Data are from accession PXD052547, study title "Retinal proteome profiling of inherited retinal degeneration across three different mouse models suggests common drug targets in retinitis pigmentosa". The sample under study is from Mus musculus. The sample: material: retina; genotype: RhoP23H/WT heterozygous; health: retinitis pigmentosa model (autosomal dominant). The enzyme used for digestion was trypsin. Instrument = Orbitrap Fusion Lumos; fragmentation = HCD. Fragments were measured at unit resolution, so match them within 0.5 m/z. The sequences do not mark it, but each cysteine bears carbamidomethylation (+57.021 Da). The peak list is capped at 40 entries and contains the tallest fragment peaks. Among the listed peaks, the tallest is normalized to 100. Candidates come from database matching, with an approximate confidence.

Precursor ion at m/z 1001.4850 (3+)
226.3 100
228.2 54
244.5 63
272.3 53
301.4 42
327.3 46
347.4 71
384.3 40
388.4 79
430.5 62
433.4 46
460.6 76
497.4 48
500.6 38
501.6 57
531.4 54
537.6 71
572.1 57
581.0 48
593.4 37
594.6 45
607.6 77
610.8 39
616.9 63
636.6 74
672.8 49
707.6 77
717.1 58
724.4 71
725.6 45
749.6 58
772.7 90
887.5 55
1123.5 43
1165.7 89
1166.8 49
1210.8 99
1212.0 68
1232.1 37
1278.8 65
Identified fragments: 244.5 y2 +PK, 301.4 y3 +G, 388.4 y4 +S, 636.6 y6 +TF, 749.6 y7 +L, 1123.5 y11, 1210.8 y12 +S, 433.4 b3 +YRL, 537.6 b9^2, 581.0 b10^2 +S, 226.3 y2-18
Likeliest peptide: YRLPSNVDQSALSCSLSADGMLTFSGPK with an M+1 precursor
Confidence in the match: more likely than not
Alternatives: none
Measured neutral mass: 3001.433 Da (M+1 peak)